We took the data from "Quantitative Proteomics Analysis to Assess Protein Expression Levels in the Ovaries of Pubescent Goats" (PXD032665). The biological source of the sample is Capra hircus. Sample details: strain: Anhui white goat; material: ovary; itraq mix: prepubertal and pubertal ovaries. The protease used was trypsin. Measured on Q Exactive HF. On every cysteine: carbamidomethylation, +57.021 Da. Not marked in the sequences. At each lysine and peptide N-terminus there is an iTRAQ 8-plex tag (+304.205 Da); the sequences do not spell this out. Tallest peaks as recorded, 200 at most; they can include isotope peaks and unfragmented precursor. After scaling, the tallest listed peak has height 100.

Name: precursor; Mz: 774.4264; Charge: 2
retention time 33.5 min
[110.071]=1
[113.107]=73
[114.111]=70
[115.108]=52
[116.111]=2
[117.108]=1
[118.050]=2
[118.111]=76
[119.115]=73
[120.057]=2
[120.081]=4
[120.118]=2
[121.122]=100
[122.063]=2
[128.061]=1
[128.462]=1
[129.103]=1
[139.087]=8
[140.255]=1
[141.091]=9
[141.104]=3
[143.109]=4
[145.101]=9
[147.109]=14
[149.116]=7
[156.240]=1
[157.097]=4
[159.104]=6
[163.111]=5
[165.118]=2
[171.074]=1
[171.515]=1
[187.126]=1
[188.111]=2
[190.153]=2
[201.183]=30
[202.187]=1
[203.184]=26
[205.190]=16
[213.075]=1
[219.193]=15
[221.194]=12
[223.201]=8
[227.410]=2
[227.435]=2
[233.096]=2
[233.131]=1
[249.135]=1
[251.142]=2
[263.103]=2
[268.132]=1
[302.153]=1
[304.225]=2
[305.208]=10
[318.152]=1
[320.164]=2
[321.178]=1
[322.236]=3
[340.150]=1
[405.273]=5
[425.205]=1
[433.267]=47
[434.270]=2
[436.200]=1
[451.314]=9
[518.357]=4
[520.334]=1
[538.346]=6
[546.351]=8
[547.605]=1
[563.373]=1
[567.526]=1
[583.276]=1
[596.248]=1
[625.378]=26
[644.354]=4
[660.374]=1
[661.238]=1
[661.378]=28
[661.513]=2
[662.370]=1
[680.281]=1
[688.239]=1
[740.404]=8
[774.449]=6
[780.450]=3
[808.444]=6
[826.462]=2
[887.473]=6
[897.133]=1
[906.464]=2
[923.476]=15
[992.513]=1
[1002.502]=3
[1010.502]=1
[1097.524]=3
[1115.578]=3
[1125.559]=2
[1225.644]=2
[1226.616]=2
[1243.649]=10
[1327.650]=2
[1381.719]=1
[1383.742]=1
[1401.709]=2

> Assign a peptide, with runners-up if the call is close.
QLDFN[Deamidated]SSK [99%]

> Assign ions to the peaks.
113.107,reporter ion
114.111,reporter ion
115.108,reporter ion
116.111,reporter ion
117.108,reporter ion
118.111,reporter ion
119.115,reporter ion
120.118,reporter ion
121.122,reporter ion
263.103,internal-DF
305.208,whole tag
405.273,a1
433.267,b1
434.270,b1+i
451.314,y1
518.357,a2
520.334,y2-H2O
538.346,y2
546.351,b2
625.378,y3
644.354,b3-NH3
661.378,b3
740.404,y4
780.450,a4
808.444,b4
887.473,y5
923.476,b5
1002.502,y6
1010.502,b6
1097.524,b7
1115.578,y7